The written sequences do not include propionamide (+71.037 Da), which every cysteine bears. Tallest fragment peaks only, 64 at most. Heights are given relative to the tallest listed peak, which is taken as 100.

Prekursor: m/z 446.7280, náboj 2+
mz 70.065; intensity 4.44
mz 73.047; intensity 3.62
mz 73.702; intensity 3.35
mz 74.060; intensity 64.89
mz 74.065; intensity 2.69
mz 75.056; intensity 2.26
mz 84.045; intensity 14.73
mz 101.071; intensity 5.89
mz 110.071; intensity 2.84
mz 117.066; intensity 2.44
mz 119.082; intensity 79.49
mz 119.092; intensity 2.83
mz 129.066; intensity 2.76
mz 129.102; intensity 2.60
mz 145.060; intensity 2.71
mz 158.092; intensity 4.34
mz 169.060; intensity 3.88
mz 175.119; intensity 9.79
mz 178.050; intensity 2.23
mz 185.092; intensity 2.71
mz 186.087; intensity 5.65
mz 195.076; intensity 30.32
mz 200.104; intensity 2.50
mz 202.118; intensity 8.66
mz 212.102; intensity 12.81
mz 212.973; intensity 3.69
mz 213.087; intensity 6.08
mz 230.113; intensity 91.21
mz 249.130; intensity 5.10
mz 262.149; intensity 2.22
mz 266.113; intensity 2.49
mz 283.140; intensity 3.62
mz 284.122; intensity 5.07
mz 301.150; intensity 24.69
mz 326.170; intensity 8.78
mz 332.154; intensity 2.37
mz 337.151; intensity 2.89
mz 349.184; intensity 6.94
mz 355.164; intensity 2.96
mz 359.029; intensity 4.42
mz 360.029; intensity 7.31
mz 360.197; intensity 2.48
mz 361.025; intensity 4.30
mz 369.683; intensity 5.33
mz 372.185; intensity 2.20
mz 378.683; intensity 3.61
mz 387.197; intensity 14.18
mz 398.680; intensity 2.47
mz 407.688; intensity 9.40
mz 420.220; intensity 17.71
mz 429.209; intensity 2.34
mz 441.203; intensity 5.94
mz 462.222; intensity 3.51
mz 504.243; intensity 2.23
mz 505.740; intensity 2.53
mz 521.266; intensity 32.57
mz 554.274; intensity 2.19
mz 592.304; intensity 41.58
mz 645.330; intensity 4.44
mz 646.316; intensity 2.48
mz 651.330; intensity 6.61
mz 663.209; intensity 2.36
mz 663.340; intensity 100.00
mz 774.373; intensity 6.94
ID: TQAATASSR (confidence 0.99)
Modified residues: none | Molecular formula: C34H61N13O15 | Calculated monoisotopic mass: 891.4410 Da | Precursor mass error: +0.5 ppm | Share of listed intensity explained: 67% | Cleavages seen: 7 of 8 | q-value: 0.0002 | Source protein: Glycine amidinotransferase, mitochondrial (GATM, Q2HJ74) | Residues: 39-47 | Species: Bos taurus | Measured neutral mass: 891.441 Da | Cleavage: one end was not made by the enzyme | Residues the ladder does not order: T1-Q2
Fragment matches: 74.06 a1, 84.05 imm. Q-NH3, 101.07 imm. Q, 158.09 y1-NH3, 175.12 y1, 200.10 internal-QA, 202.12 a2, 212.10 b2-H2O, 213.09 b2-NH3, 230.11 b2, 262.15 y2, 283.14 b3-H2O, 284.12 b3-NH3, 301.15 b3, 332.15 y3-NH3, 349.18 y3, 355.16 b4-NH3, 372.19 b4, 387.20 y8-H2O^2, 420.22 y4, 504.24 y5-NH3, 521.27 y5, 592.30 y6, 645.33 y7-H2O, 646.32 y7-NH3, 663.34 y7, 774.37 y8-NH3

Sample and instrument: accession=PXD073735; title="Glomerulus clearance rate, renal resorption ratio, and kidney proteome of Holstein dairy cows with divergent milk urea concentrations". Sample organism: Bos taurus. The enzyme used for digestion was trypsin. Acquisition was done on Q Exactive HF.